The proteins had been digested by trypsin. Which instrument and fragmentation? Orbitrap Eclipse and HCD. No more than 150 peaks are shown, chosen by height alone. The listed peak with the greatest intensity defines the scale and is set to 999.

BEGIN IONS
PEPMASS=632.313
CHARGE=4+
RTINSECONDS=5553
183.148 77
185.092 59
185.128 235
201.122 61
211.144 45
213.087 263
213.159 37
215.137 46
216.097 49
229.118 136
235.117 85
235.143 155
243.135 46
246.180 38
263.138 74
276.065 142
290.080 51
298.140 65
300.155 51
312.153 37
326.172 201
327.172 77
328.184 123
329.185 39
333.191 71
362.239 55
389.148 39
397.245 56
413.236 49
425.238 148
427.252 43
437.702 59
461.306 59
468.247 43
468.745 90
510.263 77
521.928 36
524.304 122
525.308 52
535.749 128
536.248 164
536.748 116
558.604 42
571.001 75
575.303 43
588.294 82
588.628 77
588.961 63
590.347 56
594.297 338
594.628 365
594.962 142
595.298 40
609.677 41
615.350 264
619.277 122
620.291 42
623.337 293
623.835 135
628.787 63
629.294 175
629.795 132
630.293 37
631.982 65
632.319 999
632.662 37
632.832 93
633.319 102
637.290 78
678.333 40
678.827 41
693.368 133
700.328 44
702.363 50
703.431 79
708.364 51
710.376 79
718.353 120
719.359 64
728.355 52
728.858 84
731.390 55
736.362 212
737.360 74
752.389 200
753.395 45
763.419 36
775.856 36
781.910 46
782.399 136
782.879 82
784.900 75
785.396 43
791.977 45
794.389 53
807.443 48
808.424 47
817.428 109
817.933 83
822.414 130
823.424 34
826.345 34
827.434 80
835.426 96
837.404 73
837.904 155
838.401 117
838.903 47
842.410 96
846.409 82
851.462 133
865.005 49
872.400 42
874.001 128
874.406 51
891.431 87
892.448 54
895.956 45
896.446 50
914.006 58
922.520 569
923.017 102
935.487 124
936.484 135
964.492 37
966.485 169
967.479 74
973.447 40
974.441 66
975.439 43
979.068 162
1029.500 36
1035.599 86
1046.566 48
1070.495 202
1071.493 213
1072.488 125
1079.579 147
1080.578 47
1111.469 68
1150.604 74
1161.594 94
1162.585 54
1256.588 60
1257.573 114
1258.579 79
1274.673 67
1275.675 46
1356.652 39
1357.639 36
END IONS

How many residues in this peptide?
The peptide has 22 residues.

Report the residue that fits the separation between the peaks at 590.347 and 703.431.
They sit 113.084 apart, and that matches leucine or isoleucine (L/I) (residue mass 113.084).

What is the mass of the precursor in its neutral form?
2525.223 Da, from (m/z − 1.00728) × 4.

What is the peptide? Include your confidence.
HPSVESVVQC(cam)EIDEDVIEVSKK
Reliability: confident, 99%

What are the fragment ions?
y3+ +SKK = 362.239, y4+ +V = 461.306, y5+ +E = 590.347, y6+ +I = 703.431, y9+ +EDV = 1046.566, y10+ +D = 1161.594, y11+ +I = 1274.673, y12++ +E = 702.363, y14++ +QC(cam) = 846.409, b2+ +HP = 235.117, b6+ = 637.290, b7+ +V = 736.362, b8+ +V = 835.426, y14-H2O++ = 837.404, b6-H2O+ = 619.277, b7-H2O+ = 718.353, a7+ = 708.364, b7-H2O+ isotope = 719.359, b7+ isotope = 737.360, y11+ isotope = 1275.675

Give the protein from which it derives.
Exosome complex component 10 (H671_2g6267, A0A061IDI5), residues 944 to 965; the same sequence is also encoded elsewhere (other genes: 2).

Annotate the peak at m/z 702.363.
What appears at m/z 702.363 is y12++, namely the last 12 residues (EIDEDVIEVSKK), charge 2+.